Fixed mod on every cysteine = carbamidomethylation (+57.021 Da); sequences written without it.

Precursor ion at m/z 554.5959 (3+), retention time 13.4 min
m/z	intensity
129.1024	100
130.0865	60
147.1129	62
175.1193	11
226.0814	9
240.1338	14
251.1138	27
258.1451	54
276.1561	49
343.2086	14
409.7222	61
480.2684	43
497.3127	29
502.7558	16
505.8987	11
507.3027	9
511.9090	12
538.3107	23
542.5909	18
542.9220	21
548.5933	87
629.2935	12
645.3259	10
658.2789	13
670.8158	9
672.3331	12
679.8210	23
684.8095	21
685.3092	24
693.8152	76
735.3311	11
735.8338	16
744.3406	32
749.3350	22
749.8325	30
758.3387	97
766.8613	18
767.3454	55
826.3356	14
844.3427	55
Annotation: 129.1024 [y1-18] | 130.0865 [y1-17] | 147.1129 [y1] | 226.0814 [b2-18] | 258.1451 [y2-18] | 276.1561 [y2] | 409.7222 [y6(2+)] | 502.7558 [y8(2+)] | 548.5933 [prec-18(3+)] | 629.2935 [b10(2+)] | 645.3259 [y10(2+)] | 658.2789 [b5] | 672.3331 [y5-18] | 684.8095 [b11-18(2+)] | 685.3092 [b11-17(2+)] | 693.8152 [b11(2+)] | 749.3350 [b12-18(2+)] | 749.8325 [b12-18(2+) 13C] | 758.3387 [b12(2+)] | 766.8613 [y12(2+)] | 826.3356 [b7-18] | 844.3427 [b7]
Top hit: ENEREGEKREEEK
Confidence: 99%
Modifications: none
Matched intensity: 70%
Source protein: Protein phosphatase 1 regulatory subunit 12A (PPP1R12A, O14974)
Neutral mass: 1660.766 Da

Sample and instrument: Organism: Homo sapiens. Digest: trypsin. Precursor fragmentation: HCD.